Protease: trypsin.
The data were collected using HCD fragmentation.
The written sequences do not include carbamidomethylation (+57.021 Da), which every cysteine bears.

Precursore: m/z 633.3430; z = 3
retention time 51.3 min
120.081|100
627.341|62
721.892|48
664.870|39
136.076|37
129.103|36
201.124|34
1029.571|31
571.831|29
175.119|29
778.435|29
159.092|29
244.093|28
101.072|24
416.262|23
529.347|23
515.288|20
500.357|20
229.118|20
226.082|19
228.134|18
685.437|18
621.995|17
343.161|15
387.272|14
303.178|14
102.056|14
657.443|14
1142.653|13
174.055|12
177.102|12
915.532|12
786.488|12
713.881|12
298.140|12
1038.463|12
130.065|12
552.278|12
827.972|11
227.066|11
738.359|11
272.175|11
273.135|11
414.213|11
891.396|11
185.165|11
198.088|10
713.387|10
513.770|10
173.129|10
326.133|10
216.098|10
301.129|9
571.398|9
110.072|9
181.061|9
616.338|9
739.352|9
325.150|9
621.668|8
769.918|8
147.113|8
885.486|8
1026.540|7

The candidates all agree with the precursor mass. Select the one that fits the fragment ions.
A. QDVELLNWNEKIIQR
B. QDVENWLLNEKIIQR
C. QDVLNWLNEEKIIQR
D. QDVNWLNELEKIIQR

QDVLNWLNEEKIIQR, option C. The counts of b and y ions that match are 11 for A, 11 for B, 18 for C and 13 for D.

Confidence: confident
Annotated peaks:
| m/z | ion |
|---|---|
| 627.34 | precursor-H2O 3+ |
| 721.89 | y11 2+ |
| 664.87 | y10 2+ |
| 1029.57 | y8 |
| 571.83 | y9 2+ |
| 175.12 | y1 |
| 778.44 | y12 2+ |
| 159.09 | W immonium |
| 244.09 | b2 |
| 101.07 | a1 |
| 416.26 | y3 |
| 529.35 | y4 |
| 515.29 | y8 2+ |
| 226.08 | b2-H2O |
| 228.13 | internal LN |
| 343.16 | b3 |
| 303.18 | y2 |
| 102.06 | E immonium |
| 657.44 | y5 |
| 1142.65 | y9 |
| 915.53 | y7 |
| 786.49 | y6 |
| 552.28 | b5-H2O |
| 827.97 | y13 2+ |
| 227.07 | b2-NH3 |
| 738.36 | b6-H2O |
| 273.14 | internal NW-CO |
| 414.21 | internal LNW |
| 326.13 | b3-NH3 |
| 216.10 | a2 |
| 301.13 | internal NW |
| 325.15 | b3-H2O |
| 769.92 | y12-NH3 2+ |
| 885.49 | y14 2+ |